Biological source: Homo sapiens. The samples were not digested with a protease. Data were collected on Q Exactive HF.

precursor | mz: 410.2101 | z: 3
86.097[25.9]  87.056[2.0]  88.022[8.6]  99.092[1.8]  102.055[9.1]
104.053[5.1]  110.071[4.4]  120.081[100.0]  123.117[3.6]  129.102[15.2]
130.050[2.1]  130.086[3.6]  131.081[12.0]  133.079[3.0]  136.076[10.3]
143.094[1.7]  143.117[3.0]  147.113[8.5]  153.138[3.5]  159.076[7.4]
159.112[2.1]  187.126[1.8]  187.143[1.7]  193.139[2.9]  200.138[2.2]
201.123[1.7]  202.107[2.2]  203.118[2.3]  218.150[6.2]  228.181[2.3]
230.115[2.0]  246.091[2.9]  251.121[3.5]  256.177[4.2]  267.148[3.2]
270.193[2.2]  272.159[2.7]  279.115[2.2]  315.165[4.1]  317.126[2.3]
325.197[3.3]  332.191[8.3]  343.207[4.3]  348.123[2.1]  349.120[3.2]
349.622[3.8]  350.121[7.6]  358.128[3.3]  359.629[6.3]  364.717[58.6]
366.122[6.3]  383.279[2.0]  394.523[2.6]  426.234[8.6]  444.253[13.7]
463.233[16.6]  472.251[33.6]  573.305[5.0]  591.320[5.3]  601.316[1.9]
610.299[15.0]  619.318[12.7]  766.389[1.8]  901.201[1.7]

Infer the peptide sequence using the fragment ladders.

Precursor m/z 410.2101 at 3+ works out to 1227.608 Da neutral mass.

For the y series, read from the C-terminus and start from water plus a proton (19.018):
y1 147.113: +128.095 = K
y2 218.150: +71.037 = A
y3 332.191: +114.041 = N
y4 463.233: +131.042 = M
y5 610.299: +147.066 = F
The whole peptide (MH+) lies 618.32 above the last y ion, matching a gap of unknown composition

b ladder, starting at 1.007 for a proton, read from the N-terminus:
b2 256.177: +255.170 = a gap that fits R + V (order open)
b3 343.207: +87.030 = S
b4 472.251: +129.044 = E
b5 619.318: +147.067 = F
b6 766.389: +147.071 = F

That gives <gap 255.170>SEFFMNAK; these steps do not settle the rest.

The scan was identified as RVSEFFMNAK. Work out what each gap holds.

255.170 = RV (calculated 255.170)
Total: 1227.607 Da calculated, 1227.608 Da from the precursor.

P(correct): 99%
Matched peaks: {"87.056": "immonium N", "102.055": "immonium E", "104.053": "immonium M", "120.081": "b2-NH3(2+)", "129.102": "y1-H2O", "130.086": "y1-NH3", "147.113": "y1", "200.138": "y2-H2O", "201.123": "y2-NH3", "218.150": "y2", "228.181": "a2", "246.091": "int(MN)", "251.121": "int(FM-CO)", "256.177": "b2", "279.115": "int(FM)", "315.165": "y3-NH3", "317.126": "int(MNA)", "325.197": "b3-H2O", "332.191": "y3", "343.207": "b3", "444.253": "a4", "463.233": "y4", "472.251": "b4", "591.320": "a5", "610.299": "y5", "619.318": "b5", "766.389": "b6"}